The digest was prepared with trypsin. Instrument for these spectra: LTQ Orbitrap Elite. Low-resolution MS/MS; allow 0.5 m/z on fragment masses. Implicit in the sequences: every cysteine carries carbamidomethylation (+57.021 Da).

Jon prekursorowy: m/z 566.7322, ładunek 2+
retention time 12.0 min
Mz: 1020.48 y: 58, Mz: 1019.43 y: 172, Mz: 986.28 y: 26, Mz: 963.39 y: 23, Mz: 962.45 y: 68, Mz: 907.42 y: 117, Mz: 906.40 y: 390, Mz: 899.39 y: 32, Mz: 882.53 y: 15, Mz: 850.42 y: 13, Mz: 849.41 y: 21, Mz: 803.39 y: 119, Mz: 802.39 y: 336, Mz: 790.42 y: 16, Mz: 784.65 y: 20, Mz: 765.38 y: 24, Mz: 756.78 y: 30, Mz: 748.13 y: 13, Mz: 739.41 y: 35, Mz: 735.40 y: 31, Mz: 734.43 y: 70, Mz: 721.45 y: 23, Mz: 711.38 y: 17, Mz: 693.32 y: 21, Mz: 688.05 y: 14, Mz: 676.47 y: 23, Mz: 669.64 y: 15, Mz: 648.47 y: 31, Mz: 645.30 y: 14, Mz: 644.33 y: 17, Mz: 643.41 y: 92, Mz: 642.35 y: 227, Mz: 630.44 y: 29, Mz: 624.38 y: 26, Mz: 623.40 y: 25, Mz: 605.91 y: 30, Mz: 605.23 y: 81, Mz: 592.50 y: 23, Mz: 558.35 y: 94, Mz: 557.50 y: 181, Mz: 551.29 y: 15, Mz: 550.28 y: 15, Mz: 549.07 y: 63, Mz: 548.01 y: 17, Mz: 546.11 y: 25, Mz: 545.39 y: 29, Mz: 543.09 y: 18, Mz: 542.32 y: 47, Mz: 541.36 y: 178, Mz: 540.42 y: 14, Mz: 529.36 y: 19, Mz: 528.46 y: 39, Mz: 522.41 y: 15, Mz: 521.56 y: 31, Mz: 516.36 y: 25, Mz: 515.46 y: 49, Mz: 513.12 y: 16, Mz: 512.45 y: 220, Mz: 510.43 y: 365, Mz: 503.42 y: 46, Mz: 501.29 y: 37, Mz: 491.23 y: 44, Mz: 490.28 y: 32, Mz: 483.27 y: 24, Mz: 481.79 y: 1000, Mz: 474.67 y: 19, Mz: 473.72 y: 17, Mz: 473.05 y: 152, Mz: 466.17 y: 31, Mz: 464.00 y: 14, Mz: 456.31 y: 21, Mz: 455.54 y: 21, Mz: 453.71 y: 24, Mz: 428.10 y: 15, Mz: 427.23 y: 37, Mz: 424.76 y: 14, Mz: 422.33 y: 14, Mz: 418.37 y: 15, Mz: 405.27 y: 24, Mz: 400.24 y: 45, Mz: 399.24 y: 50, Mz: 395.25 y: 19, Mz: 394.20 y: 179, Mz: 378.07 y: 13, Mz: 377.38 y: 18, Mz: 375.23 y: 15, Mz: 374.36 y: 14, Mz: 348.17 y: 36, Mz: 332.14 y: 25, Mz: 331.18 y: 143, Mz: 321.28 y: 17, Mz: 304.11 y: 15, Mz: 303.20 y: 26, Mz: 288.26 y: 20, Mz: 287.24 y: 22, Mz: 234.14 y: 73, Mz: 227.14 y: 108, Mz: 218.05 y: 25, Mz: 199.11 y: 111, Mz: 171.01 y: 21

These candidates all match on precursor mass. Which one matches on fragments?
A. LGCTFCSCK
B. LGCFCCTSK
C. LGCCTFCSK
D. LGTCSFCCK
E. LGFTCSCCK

LGCCTFCSK, candidate C.

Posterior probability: 99%
Ion assignments: 234.14 y2, 303.20 a3, 331.18 b3, 394.20 y3, 395.25 y3 isotope, 481.79 y7^2+, 491.23 b4, 510.43 y8^2+, 541.36 y4, 542.32 y4 isotope, 624.38 y5-H2O, 642.35 y5, 643.41 y5 isotope, 739.41 b6, 802.39 y6, 803.39 y6 isotope, 899.39 b7, 962.45 y7, 963.39 y7 isotope, 1019.43 y8, 1020.48 y8 isotope